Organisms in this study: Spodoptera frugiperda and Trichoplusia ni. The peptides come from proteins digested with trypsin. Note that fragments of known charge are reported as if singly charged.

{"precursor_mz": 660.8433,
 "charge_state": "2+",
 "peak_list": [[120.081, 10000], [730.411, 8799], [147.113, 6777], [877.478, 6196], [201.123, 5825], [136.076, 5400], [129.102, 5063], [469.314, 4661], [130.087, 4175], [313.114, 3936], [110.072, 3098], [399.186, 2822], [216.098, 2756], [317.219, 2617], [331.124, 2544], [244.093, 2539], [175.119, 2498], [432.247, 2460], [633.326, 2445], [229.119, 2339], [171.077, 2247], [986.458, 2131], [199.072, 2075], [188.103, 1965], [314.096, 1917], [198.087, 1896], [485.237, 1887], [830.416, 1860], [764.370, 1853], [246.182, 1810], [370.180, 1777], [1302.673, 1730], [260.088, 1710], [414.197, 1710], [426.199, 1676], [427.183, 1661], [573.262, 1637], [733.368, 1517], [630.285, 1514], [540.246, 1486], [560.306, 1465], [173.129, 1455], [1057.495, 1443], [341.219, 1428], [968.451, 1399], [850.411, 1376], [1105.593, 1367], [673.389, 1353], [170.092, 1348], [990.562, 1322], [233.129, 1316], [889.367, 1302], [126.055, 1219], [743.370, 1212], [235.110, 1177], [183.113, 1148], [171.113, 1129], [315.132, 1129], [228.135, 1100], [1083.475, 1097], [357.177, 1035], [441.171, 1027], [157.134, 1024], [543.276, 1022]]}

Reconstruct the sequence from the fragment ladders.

The neutral mass calculated from the precursor m/z 660.8433 and charge 2+ is 1319.672 Da.

Starting from water plus a proton (19.018), the y series reads from the C-terminus:
y1 147.113: +128.095 = K
y2 246.182: +99.069 = V
y3 317.219: +71.037 = A
y4 432.247: +115.028 = D
y5 560.306: +128.059 = Q
y6 673.389: +113.083 = L/I
y7 730.411: +57.022 = G
y8 877.478: +147.067 = F
y9 990.562: +113.084 = L/I
y10 1105.593: +115.031 = D
What remains between the final y ion and the whole peptide (MH+)? 215.09 = tentatively N + T, or Q + S, order unknown

b ladder from the N-terminus, baseline proton = 1.007:
b2 216.098: +215.091 = tentatively N + T, or Q + S, order unknown
b3 331.124: +115.026 = D

Combined: <gap 215.091>DLFGLQDAVK. These steps give only the mass of each gap. L stands for leucine or isoleucine, which have the same mass.

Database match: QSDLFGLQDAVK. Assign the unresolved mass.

QS accounts for the 215.091 gap (calc. 215.091).
Calculated mass 1319.672 Da; observed 1319.672 Da.

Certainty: high
Peak labels: 120.08 [immonium F] | 129.10 [y1-H2O] | 130.09 [y1-NH3] | 147.11 [y1] | 171.11 [internal GL] | 188.10 [a2] | 198.09 [b2-H2O] | 199.07 [b2-NH3] | 201.12 [internal DL-CO] | 216.10 [b2] | 229.12 [internal DL] | 244.09 [internal QD] | 246.18 [y2] | 313.11 [b3-H2O] | 314.10 [b3-NH3] | 315.13 [internal QDA] | 317.22 [y3] | 331.12 [b3] | 357.18 [internal LQD] | 414.20 [internal GLQD] | 426.20 [b4-H2O] | 427.18 [b4-NH3] | 432.25 [y4] | 543.28 [y5-NH3] | 560.31 [y5] | 573.26 [b5-H2O] | 630.29 [b6-H2O] | 673.39 [y6] | 730.41 [y7] | 743.37 [b7-H2O] | 877.48 [y8] | 986.46 [b9-H2O] | 990.56 [y9] | 1057.50 [b10-H2O] | 1105.59 [y10]